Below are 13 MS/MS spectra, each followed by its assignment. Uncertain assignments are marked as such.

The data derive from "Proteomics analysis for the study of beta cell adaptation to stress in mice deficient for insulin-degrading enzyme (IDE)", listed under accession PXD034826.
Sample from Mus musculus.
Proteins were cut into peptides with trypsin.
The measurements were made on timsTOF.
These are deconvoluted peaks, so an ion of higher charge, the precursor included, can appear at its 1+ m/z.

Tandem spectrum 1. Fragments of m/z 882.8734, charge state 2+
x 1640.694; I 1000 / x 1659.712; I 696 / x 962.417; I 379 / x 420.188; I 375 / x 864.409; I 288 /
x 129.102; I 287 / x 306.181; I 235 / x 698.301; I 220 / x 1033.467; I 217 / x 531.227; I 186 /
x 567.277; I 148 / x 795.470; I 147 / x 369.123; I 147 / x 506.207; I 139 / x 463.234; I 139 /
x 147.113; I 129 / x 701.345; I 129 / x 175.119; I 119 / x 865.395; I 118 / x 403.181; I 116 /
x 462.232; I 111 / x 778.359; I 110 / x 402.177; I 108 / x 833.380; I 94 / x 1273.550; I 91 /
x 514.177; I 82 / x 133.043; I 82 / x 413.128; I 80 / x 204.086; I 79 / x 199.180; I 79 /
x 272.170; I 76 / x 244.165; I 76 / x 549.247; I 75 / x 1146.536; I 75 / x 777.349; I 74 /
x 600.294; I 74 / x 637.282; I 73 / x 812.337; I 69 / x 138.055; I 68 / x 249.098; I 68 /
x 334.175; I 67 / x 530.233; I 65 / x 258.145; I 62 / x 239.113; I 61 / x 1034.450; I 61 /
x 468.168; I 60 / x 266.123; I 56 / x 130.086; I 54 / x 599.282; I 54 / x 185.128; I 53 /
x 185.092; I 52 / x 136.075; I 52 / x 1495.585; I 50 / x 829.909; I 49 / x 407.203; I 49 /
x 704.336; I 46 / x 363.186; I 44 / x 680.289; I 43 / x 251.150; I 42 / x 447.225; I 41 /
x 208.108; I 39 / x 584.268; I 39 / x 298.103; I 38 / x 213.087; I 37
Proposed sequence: EGEDM(cam)IAEEHFGSEK 55%; (cam)-EGEDMIAEEHFGSEK 15%
The site of the modification is ambiguous.
Fragment ions, assuming the first:
| m/z | ion |
|---|---|
| 129.102 | y1-H2O |
| 130.086 | y1-NH3 |
| 147.113 | y1 |
| 258.145 | y2-H2O |
| 298.103 | b3-H2O |
| 363.186 | y3 |
| 403.181 | y4-NH3 |
| 413.128 | b4-H2O |
| 567.277 | y5 |
| 704.336 | y6 |
| 833.380 | y7 |
| 962.417 | y8 |
| 1033.467 | y9 |
| 1146.536 | y10 |

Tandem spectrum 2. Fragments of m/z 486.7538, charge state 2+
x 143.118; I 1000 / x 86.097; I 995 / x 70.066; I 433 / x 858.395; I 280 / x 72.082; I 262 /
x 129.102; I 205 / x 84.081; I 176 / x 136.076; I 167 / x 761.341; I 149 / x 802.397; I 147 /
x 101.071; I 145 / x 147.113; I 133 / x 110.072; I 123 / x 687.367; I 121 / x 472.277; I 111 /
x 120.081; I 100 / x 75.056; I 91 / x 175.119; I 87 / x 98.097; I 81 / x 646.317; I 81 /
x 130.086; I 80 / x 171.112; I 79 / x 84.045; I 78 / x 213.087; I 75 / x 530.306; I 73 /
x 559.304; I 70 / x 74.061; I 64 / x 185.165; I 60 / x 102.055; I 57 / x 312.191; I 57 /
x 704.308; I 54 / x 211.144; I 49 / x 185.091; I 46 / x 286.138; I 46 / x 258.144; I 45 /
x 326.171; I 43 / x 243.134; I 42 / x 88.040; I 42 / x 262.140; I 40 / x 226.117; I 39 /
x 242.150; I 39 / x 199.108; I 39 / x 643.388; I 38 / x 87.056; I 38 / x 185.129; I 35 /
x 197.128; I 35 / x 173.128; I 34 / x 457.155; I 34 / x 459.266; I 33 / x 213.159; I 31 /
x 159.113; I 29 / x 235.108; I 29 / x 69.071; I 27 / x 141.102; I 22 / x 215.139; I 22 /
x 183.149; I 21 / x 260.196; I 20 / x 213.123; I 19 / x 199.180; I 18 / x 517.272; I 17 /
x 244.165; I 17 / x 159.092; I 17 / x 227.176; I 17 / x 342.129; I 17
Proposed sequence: (cam)-IDGASPLDK 85%
Modified residues: carbamidomethylation on the N-terminus
Fragment ions:
| m/z | ion |
|---|---|
| 70.066 | Imm-P |
| 84.081 | Imm-K-NH3 |
| 86.097 | Imm-L/I |
| 88.040 | Imm-D |
| 129.102 | y1-H2O |
| 130.086 | y1-NH3 |
| 143.118 | a1 |
| 147.113 | y1 |
| 171.112 | b1 |
| 183.149 | internal PL-CO |
| 185.091 | internal SP |
| 211.144 | internal PL |
| 258.144 | a2 |
| 262.140 | y2 |
| 286.138 | b2 |
| 326.171 | internal PLD |
| 472.277 | y4 |
| 559.304 | y5 |
| 687.367 | y7 |
| 802.397 | y8 |

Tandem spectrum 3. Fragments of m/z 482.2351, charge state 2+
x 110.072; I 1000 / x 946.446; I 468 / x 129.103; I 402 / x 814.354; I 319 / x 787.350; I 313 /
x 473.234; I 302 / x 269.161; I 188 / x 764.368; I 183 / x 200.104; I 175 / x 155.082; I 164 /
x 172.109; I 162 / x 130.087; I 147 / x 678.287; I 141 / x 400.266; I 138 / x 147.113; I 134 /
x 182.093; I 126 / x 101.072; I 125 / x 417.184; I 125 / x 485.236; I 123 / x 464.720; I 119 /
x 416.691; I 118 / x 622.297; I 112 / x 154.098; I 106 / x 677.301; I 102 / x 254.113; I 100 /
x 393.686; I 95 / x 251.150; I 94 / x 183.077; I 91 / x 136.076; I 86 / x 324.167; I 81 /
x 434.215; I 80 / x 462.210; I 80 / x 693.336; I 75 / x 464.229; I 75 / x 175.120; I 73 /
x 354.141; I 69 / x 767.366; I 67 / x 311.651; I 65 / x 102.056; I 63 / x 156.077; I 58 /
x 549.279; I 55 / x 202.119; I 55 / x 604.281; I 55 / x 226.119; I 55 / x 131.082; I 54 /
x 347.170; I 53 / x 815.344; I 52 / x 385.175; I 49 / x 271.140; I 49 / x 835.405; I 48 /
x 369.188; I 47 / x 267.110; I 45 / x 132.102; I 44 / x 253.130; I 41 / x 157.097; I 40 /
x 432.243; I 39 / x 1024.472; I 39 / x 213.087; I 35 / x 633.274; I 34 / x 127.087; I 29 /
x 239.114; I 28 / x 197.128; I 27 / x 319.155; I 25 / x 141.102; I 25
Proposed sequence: QAAAHTDHL 99%
Modified residues: none
Fragment ions:
| m/z | ion |
|---|---|
| 101.072 | a1 |
| 110.072 | Imm-H |
| 132.102 | y1 |
| 172.109 | a2 |
| 182.093 | b2-H2O |
| 183.077 | b2-NH3 |
| 200.104 | b2 |
| 239.114 | internal HT |
| 251.150 | y2-H2O |
| 253.130 | b3-H2O |
| 254.113 | b3-NH3 |
| 269.161 | y2 |
| 271.140 | b3 |
| 311.651 | y5++ |
| 324.167 | b4-H2O |
| 347.170 | y6++ |
| 354.141 | internal HTD |
| 416.691 | b8++ |
| 462.210 | b5-NH3 |
| 473.234 | parent-H2O++ |
| 485.236 | y4 |
| 604.281 | y5-H2O |
| 622.297 | y5 |
| 677.301 | b7-H2O |
| 678.287 | b7-NH3 |
| 693.336 | y6 |
| 764.368 | y7 |
| 814.354 | b8-H2O |
| 815.344 | b8-NH3 |
| 835.405 | y8 |

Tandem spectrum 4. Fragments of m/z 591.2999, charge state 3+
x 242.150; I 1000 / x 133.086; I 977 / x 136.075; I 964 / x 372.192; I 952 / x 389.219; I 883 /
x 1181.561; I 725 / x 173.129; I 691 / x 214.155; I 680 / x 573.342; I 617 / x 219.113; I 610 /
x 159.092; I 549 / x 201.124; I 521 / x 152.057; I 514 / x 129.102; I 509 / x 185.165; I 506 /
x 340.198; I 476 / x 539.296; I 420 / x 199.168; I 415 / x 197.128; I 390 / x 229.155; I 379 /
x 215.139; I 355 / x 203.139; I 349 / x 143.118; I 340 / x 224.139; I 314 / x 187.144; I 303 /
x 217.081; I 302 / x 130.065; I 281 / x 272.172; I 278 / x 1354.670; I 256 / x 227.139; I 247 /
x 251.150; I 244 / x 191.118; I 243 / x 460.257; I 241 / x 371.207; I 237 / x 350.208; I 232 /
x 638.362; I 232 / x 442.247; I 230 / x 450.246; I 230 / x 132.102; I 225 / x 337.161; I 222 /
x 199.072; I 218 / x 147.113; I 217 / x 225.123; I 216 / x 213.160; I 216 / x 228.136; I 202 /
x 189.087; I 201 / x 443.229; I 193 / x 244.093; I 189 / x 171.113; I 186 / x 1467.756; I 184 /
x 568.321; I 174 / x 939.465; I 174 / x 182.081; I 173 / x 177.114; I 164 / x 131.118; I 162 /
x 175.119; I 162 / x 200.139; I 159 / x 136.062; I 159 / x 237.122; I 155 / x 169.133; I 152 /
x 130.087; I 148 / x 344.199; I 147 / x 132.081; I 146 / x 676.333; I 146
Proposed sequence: LVQDYGLESEVAQHLA 90%
Modified residues: none
Fragment ions:
| m/z | ion |
|---|---|
| 136.075 | Imm-Y |
| 185.165 | a2 |
| 203.139 | y2 |
| 213.160 | b2 |
| 340.198 | y3 |
| 450.246 | y4-H2O |
| 539.296 | y5 |
| 638.362 | y6 |
| 676.333 | b6 |

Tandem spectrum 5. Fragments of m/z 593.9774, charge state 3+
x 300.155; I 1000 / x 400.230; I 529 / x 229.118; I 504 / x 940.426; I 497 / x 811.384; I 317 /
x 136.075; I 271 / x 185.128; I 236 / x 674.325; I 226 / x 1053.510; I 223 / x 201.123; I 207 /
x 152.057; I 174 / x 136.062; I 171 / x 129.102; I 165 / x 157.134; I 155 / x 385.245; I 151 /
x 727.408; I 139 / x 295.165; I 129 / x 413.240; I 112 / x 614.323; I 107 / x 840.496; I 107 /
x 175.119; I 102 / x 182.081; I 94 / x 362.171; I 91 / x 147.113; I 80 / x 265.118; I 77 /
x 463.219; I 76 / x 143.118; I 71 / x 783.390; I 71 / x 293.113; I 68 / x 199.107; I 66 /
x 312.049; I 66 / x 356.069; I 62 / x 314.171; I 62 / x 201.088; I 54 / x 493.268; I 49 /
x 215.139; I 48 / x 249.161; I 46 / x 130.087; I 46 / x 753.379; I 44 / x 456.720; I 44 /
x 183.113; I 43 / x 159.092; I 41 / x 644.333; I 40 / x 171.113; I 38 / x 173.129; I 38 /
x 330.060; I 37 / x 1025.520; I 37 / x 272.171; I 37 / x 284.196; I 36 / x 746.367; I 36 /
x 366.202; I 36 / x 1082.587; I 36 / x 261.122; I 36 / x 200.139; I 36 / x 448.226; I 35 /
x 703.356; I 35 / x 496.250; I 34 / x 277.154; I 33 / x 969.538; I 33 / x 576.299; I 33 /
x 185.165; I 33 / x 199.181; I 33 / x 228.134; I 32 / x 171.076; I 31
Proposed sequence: (cam)-SRFPEHELIVDPQR 70%
Fragment ions:
| m/z | ion |
|---|---|
| 175.119 | y1 |
| 400.230 | y3 |
| 448.226 | b3 |
| 614.323 | y5 |
| 674.325 | b5 |
| 727.408 | y6 |
| 783.390 | a6 |
| 811.384 | b6 |
| 840.496 | y7 |
| 940.426 | b7 |
| 969.538 | y8 |
| 1025.520 | a8 |
| 1053.510 | b8 |

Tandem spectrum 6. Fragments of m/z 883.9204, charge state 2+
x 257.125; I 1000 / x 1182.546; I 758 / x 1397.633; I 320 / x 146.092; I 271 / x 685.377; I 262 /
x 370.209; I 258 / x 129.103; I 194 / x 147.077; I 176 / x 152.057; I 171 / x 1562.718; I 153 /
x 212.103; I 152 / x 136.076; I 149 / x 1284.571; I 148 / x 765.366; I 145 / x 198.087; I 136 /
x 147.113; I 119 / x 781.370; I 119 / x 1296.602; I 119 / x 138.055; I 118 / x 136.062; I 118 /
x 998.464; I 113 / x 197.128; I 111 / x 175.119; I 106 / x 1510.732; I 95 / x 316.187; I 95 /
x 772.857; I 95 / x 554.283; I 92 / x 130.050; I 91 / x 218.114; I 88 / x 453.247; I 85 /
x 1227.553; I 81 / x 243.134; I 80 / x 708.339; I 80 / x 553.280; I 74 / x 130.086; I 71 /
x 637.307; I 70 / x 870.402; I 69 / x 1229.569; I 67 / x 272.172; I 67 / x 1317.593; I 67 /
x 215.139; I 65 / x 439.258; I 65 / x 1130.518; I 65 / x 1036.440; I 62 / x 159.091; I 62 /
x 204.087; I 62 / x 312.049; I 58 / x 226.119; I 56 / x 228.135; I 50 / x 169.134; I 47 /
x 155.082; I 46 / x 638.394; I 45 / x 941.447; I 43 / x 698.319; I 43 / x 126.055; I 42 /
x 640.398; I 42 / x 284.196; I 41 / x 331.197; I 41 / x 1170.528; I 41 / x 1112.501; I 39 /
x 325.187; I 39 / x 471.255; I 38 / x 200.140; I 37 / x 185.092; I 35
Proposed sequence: (cam)-AQITNPSGASTEC(cam)FVK 70%
Fragment ions:
| m/z | ion |
|---|---|
| 129.103 | y1-H2O |
| 130.086 | y1-NH3 |
| 147.113 | y1 |
| 185.092 | internal PS |
| 197.128 | internal IT-H2O |
| 212.103 | internal NP |
| 215.139 | internal IT |
| 257.125 | b2 |
| 370.209 | b3 |
| 453.247 | b4-H2O |
| 471.255 | b4 |
| 553.280 | y4 |
| 765.366 | y6-H2O |
| 870.402 | y7 |
| 941.447 | y8 |
| 998.464 | y9 |
| 1182.546 | y11 |
| 1296.602 | y12 |
| 1397.633 | y13 |
| 1510.732 | y14 |

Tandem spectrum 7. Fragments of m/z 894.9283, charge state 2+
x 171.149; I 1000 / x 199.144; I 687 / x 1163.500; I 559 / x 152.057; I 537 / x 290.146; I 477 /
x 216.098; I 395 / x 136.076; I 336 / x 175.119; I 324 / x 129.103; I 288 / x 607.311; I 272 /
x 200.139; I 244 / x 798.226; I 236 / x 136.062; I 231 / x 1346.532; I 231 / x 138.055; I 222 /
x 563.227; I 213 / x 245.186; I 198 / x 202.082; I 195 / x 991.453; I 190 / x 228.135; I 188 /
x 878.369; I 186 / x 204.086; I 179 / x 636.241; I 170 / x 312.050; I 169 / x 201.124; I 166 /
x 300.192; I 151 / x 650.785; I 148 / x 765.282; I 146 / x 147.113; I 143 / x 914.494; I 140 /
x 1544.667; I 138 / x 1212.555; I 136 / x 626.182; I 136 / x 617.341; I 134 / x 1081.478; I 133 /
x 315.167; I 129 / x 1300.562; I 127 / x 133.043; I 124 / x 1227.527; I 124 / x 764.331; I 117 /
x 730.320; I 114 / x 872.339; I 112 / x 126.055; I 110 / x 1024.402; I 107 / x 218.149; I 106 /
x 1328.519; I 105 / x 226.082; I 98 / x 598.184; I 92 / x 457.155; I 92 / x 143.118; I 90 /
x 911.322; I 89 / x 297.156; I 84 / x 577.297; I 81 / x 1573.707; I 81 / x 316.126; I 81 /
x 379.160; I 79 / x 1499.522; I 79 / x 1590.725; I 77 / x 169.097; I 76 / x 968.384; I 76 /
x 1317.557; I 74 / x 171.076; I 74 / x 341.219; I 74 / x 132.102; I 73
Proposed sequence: VVTNYNSAHDQNSNLL 65%
Fragment ions:
| m/z | ion |
|---|---|
| 132.102 | y1 |
| 136.076 | Imm-Y |
| 171.149 | a2 |
| 199.144 | b2 |
| 245.186 | y2 |
| 297.156 | internal VTN-H2O |
| 300.192 | b3 |
| 315.167 | internal VTN |
| 316.126 | internal NSN |
| 341.219 | y3-H2O |
| 379.160 | internal TNY |
| 577.297 | b5 |
| 764.331 | b14-NH3++ |
| 1212.555 | y11 |
| 1544.667 | b14 |
| 1590.725 | y14 |

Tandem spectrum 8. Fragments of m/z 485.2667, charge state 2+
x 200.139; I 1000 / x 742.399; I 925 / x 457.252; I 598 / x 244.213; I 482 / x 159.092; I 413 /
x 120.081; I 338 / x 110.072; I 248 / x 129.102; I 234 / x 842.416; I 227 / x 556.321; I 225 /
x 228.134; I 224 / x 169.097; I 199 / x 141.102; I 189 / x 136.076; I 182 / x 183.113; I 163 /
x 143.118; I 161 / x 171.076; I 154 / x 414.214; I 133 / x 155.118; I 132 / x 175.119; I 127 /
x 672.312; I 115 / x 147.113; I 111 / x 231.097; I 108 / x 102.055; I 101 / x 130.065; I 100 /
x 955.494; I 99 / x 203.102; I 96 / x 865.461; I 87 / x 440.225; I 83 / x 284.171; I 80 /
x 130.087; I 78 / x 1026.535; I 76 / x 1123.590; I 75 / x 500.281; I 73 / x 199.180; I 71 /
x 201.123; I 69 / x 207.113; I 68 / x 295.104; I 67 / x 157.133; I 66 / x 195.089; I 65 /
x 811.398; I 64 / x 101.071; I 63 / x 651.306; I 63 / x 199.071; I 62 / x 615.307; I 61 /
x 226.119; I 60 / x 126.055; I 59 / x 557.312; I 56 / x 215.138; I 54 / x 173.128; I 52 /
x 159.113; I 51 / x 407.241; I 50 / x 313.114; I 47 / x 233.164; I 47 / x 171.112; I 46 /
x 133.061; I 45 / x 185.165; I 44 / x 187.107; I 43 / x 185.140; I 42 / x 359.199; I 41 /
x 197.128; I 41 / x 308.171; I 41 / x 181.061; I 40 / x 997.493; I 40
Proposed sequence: NIWVPQGR 95%
Modified residues: none
Fragment ions:
| m/z | ion |
|---|---|
| 101.071 | Imm-Q |
| 159.092 | Imm-W |
| 175.119 | y1 |
| 197.128 | internal VP |
| 200.139 | a2 |
| 226.119 | internal PQ |
| 228.134 | b2 |
| 414.214 | b3 |
| 440.225 | y4-NH3 |
| 457.252 | y4 |
| 556.321 | y5 |
| 742.399 | y6 |

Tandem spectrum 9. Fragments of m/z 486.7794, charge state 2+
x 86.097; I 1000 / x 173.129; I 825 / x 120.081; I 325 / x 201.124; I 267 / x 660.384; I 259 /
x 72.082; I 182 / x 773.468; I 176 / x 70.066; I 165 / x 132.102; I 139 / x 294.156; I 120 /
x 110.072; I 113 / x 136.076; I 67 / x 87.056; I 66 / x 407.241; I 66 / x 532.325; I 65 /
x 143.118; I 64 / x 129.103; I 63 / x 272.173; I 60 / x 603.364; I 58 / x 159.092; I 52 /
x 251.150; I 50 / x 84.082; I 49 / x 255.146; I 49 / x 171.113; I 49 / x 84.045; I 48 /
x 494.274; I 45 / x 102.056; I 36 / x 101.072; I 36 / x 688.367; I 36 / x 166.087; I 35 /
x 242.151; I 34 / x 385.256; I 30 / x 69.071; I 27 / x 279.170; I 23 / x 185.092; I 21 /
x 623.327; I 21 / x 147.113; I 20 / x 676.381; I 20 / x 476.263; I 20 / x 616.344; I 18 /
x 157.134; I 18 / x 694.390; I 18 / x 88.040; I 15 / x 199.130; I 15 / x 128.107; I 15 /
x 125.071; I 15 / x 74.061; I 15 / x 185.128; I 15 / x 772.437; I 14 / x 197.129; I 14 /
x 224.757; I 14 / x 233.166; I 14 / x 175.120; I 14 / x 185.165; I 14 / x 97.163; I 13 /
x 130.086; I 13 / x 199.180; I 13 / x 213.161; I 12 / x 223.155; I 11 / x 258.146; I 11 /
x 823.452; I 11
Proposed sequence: SLGVHLSFI 80%
Fragment ions:
| m/z | ion |
|---|---|
| 72.082 | Imm-V |
| 86.097 | Imm-L/I |
| 110.072 | Imm-H |
| 120.081 | Imm-F |
| 132.102 | y1 |
| 143.118 | internal LG-CO |
| 171.113 | internal LG |
| 173.129 | a2 |
| 201.124 | b2 |
| 223.155 | internal HL-CO |
| 251.150 | internal HL |
| 258.146 | b3 |
| 279.170 | y2 |
| 294.156 | internal GVH |
| 407.241 | internal LGVH |
| 476.263 | b5-H2O |
| 494.274 | b5 |
| 616.344 | y5 |
| 676.381 | b7-H2O |
| 694.390 | b7 |
| 772.437 | y7 |
| 823.452 | b8-H2O |

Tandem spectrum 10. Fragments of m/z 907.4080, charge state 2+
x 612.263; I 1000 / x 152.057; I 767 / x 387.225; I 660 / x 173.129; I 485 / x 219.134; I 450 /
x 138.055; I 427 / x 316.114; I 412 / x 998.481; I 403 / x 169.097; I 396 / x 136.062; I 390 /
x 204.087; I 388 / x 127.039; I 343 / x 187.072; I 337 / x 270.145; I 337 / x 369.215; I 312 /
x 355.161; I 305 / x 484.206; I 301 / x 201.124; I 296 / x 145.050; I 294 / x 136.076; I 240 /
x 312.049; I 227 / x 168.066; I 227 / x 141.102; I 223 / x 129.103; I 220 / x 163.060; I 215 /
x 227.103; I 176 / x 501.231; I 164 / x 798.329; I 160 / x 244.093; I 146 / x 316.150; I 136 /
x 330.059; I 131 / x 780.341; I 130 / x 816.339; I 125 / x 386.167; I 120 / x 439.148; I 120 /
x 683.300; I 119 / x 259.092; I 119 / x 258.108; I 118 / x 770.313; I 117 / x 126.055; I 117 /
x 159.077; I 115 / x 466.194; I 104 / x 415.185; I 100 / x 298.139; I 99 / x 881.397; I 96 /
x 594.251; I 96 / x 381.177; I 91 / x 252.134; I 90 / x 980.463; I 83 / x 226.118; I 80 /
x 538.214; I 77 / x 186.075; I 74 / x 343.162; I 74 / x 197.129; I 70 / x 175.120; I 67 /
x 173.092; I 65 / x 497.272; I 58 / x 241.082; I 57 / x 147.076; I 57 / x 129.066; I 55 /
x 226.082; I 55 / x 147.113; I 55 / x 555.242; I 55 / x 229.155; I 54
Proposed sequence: GEEVDQSAPEQEQPATV 90%
Modified residues: none
Fragment ions:
| m/z | ion |
|---|---|
| 159.077 | a2 |
| 187.072 | b2 |
| 201.124 | y2-H2O |
| 219.134 | y2 |
| 252.134 | internal PAT-H2O |
| 270.145 | internal PAT |
| 298.139 | internal APE |
| 316.114 | b3 |
| 343.162 | internal VDQ |
| 355.161 | internal PEQ |
| 369.215 | y4-H2O |
| 386.167 | internal QEQ |
| 387.225 | y4 |
| 415.185 | b4 |
| 484.206 | internal PEQE |
| 497.272 | y5-H2O |
| 612.263 | internal PEQEQ |
| 798.329 | b8-H2O |
| 816.339 | b8 |
| 980.463 | y9-H2O |
| 998.481 | y9 |

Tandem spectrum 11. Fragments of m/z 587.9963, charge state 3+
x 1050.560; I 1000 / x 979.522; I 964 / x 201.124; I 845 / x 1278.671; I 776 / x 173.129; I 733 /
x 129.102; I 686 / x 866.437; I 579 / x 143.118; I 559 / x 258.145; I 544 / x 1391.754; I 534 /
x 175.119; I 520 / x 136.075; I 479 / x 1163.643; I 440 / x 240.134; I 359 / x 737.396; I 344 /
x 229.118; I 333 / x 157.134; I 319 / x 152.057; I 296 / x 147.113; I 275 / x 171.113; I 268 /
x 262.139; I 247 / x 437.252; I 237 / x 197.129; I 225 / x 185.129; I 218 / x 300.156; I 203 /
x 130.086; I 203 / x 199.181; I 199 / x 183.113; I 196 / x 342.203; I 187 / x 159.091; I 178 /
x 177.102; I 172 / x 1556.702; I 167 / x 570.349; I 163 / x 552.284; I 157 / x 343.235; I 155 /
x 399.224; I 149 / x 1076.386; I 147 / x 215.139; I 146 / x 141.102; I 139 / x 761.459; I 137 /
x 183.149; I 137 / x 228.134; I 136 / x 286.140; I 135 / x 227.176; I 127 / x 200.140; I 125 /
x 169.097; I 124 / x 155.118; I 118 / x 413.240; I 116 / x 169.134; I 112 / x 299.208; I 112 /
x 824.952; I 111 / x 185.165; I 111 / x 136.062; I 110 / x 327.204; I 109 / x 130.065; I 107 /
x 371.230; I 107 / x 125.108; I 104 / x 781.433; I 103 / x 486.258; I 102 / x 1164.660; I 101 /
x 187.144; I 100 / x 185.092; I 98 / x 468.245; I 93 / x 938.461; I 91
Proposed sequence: VTGLLDLALEK(cam)DYVR 70%
Fragment ions:
| m/z | ion |
|---|---|
| 136.075 | Imm-Y |
| 143.118 | internal GL-CO |
| 157.134 | internal LA-CO |
| 171.113 | internal GL |
| 173.129 | a2 |
| 175.119 | y1 |
| 183.113 | b2-H2O |
| 185.129 | internal LA |
| 199.181 | internal LL-CO |
| 201.124 | b2 |
| 227.176 | internal LL |
| 229.118 | internal LD |
| 240.134 | b3-H2O |
| 258.145 | b3 |
| 300.156 | internal DLA |
| 342.203 | internal LLD |
| 343.235 | a4 |
| 371.230 | b4 |
| 399.224 | internal GLLD |
| 413.240 | internal LDLA |
| 437.252 | y3 |
| 552.284 | y4 |
| 737.396 | y5 |
| 781.433 | y13++ |
| 866.437 | y6 |
| 979.522 | y7 |
| 1050.560 | y8 |
| 1163.643 | y9 |
| 1278.671 | y10 |
| 1391.754 | y11 |

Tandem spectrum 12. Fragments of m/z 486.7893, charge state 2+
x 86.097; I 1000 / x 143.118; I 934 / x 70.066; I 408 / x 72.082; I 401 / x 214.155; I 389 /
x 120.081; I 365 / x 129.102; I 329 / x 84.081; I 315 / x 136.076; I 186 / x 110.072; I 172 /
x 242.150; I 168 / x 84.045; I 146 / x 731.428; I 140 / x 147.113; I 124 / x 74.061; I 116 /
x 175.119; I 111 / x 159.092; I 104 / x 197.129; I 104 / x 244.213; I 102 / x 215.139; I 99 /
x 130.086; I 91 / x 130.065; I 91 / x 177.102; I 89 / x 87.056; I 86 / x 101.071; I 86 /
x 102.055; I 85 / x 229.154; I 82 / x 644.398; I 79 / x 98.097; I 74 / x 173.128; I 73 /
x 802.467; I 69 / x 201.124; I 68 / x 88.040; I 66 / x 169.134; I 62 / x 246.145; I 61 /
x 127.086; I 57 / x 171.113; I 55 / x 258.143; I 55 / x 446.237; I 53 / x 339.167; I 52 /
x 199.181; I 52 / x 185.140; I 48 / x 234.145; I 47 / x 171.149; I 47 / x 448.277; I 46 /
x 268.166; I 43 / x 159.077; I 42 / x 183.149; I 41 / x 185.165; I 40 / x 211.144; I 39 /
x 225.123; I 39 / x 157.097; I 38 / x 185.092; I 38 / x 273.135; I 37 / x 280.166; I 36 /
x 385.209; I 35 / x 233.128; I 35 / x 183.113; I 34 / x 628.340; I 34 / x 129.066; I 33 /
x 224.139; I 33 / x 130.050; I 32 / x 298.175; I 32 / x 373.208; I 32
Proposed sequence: (cam)-LASPVTLSK 70%
Fragment ions:
| m/z | ion |
|---|---|
| 70.066 | Imm-P |
| 72.082 | Imm-V |
| 74.061 | Imm-T |
| 84.081 | Imm-K-NH3 |
| 86.097 | Imm-L/I |
| 129.102 | y1-H2O |
| 130.086 | y1-NH3 |
| 143.118 | a1 |
| 147.113 | y1 |
| 157.097 | internal SP-CO |
| 159.077 | internal AS |
| 169.134 | internal PV-CO |
| 171.113 | b1 |
| 173.128 | internal VT-CO |
| 183.113 | internal VT-H2O |
| 185.092 | internal SP |
| 197.129 | internal PV |
| 201.124 | internal VT |
| 214.155 | a2 |
| 215.139 | internal TL |
| 224.139 | b2-H2O |
| 234.145 | y2 |
| 242.150 | b2 |
| 280.166 | internal PVT-H2O |
| 298.175 | internal PVT |
| 385.209 | internal SPVT |
| 448.277 | y4 |
| 644.398 | y6 |
| 731.428 | y7 |
| 802.467 | y8 |

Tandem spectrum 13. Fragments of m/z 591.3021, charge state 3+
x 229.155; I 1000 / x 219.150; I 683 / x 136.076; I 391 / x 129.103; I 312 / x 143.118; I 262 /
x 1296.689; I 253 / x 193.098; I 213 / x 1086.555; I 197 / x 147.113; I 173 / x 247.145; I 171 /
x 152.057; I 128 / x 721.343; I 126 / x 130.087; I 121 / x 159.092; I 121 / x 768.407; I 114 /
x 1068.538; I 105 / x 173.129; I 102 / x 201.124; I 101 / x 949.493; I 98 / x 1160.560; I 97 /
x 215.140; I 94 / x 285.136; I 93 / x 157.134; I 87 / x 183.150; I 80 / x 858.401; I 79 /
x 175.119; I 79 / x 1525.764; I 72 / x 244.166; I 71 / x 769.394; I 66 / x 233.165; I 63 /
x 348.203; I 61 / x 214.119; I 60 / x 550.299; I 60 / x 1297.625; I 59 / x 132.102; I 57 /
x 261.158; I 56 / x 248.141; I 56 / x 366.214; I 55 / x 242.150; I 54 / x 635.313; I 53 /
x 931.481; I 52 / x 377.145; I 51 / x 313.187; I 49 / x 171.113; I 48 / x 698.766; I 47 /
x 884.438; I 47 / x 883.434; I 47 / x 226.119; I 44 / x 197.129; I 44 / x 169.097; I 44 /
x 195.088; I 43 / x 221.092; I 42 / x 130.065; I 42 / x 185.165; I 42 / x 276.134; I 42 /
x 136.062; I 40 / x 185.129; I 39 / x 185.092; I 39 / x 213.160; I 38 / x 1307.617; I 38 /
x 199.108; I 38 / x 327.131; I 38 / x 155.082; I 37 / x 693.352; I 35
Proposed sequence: VFNDPIHGHIEFHPL 99%
Modified residues: none
Fragment ions:
| m/z | ion |
|---|---|
| 132.102 | y1 |
| 219.150 | a2 |
| 229.155 | y2 |
| 247.145 | b2 |
| 327.131 | internal NDP |
| 348.203 | y3-H2O |
| 366.214 | y3 |
| 377.145 | internal FND |
| 931.481 | y8-H2O |
| 949.493 | y8 |
| 1068.538 | y9-H2O |
| 1086.555 | y9 |
| 1296.689 | y11 |
| 1525.764 | y13 |